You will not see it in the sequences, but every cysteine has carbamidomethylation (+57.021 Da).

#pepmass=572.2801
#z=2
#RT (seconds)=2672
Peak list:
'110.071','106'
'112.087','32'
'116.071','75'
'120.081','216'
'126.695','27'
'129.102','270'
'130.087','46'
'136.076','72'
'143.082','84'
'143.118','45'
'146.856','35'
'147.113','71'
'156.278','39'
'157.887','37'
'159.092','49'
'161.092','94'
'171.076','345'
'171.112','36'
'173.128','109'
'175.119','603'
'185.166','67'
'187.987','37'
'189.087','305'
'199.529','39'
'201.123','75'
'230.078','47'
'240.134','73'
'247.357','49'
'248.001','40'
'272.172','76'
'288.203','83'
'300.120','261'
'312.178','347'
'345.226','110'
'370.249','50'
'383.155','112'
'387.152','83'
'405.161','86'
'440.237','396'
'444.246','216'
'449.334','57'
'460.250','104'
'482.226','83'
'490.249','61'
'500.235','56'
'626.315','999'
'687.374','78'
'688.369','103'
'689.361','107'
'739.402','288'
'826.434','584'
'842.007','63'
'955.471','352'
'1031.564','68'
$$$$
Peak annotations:
175.119 → y1 +R
312.178 → y2 +H
440.237 → y3 +Q
626.315 → y4 +W
739.402 → y5 +L
826.434 → y6 +S
955.471 → y7 +E
189.087 → b2 +ST
405.161 → b4 +ES
171.076 → b2-H2O
300.120 → b3-H2O
387.152 → b4-H2O
500.235 → b5-H2O
161.092 → a2
173.128 → int. SL-CO
201.123 → int. SL
110.071 → imm(H)
112.087 → imm(R-NH3)
159.092 → imm(W)
Candidates:
  STESLWQHR: secure
Modified residues: none | Calculated monoisotopic mass: 1142.5469 Da | Error: -1.1 ppm | Organism: Homo sapiens | Precursor neutral mass: 1142.546 Da | Order taken from the database: S1-T2

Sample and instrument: organism=Homo sapiens. Peptides were fragmented with HCD.